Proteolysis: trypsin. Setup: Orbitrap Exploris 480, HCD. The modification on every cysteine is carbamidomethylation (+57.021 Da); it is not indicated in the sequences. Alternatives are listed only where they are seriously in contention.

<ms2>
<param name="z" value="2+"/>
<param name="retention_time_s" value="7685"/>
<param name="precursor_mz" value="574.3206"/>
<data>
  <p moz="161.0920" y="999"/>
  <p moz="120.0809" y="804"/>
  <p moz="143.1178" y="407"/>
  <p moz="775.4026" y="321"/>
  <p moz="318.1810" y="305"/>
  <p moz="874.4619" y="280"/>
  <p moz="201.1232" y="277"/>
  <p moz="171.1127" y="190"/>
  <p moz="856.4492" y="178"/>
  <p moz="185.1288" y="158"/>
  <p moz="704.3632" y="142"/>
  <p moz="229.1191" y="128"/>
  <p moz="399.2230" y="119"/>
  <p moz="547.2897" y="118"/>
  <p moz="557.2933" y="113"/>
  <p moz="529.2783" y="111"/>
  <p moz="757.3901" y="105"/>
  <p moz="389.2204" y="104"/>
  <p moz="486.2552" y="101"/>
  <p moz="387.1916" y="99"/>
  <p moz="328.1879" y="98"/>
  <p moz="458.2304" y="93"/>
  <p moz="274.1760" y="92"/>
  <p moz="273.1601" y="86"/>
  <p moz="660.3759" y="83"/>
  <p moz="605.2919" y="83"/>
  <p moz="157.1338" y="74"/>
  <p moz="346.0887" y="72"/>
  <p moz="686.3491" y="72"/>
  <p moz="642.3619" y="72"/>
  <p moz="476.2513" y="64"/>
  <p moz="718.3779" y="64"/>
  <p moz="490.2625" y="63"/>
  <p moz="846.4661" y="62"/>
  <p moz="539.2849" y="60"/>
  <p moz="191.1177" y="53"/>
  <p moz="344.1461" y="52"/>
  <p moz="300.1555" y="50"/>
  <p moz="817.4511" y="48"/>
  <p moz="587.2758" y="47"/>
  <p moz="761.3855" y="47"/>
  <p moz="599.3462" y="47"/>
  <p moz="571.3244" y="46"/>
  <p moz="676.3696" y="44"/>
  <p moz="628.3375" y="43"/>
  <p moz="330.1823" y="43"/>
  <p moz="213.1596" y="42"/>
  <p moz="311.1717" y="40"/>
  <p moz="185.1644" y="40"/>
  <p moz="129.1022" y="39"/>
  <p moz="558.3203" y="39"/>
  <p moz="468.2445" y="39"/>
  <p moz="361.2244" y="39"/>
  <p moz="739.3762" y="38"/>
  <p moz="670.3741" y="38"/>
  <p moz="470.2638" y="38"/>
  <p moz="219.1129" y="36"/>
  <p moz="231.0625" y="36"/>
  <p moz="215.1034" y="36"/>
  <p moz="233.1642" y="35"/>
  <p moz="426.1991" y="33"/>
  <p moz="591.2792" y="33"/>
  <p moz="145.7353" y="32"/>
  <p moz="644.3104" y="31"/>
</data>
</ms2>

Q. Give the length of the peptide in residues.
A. Length: 12 residues.

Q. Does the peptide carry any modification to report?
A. Modifications to report: none.

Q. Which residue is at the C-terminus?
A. Alanine, i.e. A.

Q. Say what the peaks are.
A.
imm. F: 120.0809
a2: 143.1178
int. AL-CO: 157.1338
y2: 161.0920
b2: 171.1127
int. AL: 185.1288
int. VI-CO: 185.1644
int. FA-CO: 191.1177
int. LD-CO: 201.1232
int. VI: 213.1596
int. DV: 215.1034
int. FA: 219.1129
int. LD: 229.1191
y3: 274.1760
int. ALD: 300.1555
b3: 318.1810
int. LDV: 328.1879
a4: 361.2244
b4: 389.2204
int. ALDV: 399.2230
y5-H2O: 470.2638
b5: 476.2513
b6-H2O: 529.2783
b6: 547.2897
b7-H2O: 642.3619
b7: 660.3759
b8-H2O: 757.3901
b8: 775.4026
b9-H2O: 856.4492
b9: 874.4619

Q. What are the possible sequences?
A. GLFASALDVIAA - secure, 99%

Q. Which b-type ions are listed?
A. b2, b3, b4, b5, b6, b7, b8 and b9.

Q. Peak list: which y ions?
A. y2 and y3.